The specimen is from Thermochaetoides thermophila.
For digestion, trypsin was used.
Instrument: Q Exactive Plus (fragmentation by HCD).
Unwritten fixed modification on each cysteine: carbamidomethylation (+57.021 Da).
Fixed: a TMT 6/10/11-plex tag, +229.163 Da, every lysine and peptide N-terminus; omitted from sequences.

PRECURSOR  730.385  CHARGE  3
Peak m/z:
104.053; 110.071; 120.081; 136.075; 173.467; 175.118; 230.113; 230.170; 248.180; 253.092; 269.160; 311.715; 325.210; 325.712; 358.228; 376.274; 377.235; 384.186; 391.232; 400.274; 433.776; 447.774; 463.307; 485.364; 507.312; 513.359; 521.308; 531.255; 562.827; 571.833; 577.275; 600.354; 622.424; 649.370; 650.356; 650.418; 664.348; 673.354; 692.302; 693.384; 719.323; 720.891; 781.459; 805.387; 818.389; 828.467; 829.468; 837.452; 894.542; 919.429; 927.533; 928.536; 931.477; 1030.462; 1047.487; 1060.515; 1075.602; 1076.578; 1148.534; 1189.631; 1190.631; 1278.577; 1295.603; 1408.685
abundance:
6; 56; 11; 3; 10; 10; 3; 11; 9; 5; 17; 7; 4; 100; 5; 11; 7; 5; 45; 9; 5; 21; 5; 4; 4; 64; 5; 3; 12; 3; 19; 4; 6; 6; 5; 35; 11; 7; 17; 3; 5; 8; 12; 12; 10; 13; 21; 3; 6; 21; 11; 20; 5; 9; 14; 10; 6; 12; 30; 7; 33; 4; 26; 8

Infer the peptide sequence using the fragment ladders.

Precursor m/z = 730.385, charge = 3+, neutral mass = 2188.133 Da.

y series, C-terminal end first, starting from the mass of water plus a proton (19.018):
y1 175.118: +156.100 = R
y ion 577.275: +402.157 = unidentified residues
y ion 692.302: +115.027 = D
y ion 805.387: +113.085 = L/I
y ion 919.429: +114.042 = N
y ion 1047.487: +128.058 = Q
y ion 1148.534: +101.047 = T
y ion 1295.603: +147.069 = F
y ion 1408.685: +113.082 = L/I
Difference between MH+ and the last y ion: 780.46 = unidentified residues

b series, N-terminal residue first, counted from a proton (1.007):
b2 400.274: +399.267 = a gap that fits A + V, or G + L/I, after taking off the terminal +229.16 (order open)
b3 513.359: +113.085 = L/I
b4 650.418: +137.059 = H
b5 781.459: +131.041 = M
b6 894.542: +113.083 = L/I

So far the sequence reads {399.267}LHMLFTQNLD{402.157}R, with masses in place of the unread parts. Read L as L or I.

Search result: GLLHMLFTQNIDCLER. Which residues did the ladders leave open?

(+229.16)-GL weighs 399.268, for the gap of 399.267.
C(+57.02)LE weighs 402.157, for the gap of 402.157.
The whole peptide comes to 2188.134 Da, against 2188.133 measured.

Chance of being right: 0.99
Annotated peaks:
mz,ion
325.712,b4^2
513.359,b3
110.071,imm H
391.232,b5^2
650.418,b4
1148.534,y9
1295.603,y10
919.429,y7
447.774,b6^2
577.275,y4
692.302,y5
1047.487,y8
805.387,y6
562.827,b8-H2O^2
781.459,b5
230.170,whole tag
120.081,imm F
175.118,y1
400.274,b2
1030.462,y8-NH3
1408.685,y11
104.053,imm M
894.542,b6
622.424,a4
521.308,b7^2
1278.577,y10-NH3
485.364,a3
230.113,internal TQ
571.833,b8^2